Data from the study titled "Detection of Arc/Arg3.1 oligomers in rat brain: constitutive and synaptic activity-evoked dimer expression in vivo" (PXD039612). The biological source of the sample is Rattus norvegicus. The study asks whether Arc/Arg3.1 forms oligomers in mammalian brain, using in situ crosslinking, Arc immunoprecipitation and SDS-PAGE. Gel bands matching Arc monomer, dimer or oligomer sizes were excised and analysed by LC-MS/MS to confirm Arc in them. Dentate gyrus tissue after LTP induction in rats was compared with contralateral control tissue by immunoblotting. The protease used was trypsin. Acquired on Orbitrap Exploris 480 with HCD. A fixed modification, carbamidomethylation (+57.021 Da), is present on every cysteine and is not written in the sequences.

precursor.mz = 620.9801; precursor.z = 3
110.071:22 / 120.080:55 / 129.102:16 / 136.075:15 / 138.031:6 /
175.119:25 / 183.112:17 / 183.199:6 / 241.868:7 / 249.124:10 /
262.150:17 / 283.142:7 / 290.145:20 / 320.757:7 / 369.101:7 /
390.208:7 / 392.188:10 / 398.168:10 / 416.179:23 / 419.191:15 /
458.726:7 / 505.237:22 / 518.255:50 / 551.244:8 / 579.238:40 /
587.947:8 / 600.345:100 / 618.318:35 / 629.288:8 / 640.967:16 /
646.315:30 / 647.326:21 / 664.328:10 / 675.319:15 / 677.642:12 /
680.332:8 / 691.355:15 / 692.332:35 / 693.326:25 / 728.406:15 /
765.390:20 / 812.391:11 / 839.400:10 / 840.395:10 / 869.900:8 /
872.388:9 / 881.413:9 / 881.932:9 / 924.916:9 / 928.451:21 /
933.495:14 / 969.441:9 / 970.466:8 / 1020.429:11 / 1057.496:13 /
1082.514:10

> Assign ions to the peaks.
m/z 175.119: y1 +R
m/z 262.150: y2 +S
m/z 505.237: y4 +QD
m/z 618.318: y5 +I
m/z 765.390: y6 +F
m/z 928.451: y7 +Y
m/z 1057.496: y8 +E
m/z 691.355: b6
m/z 458.726: b8-NH3++
m/z 110.071: imm. H
m/z 120.080: imm. F
m/z 136.075: imm. Y

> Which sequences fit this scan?
  KHPEAQLEYFIQDSR | very strong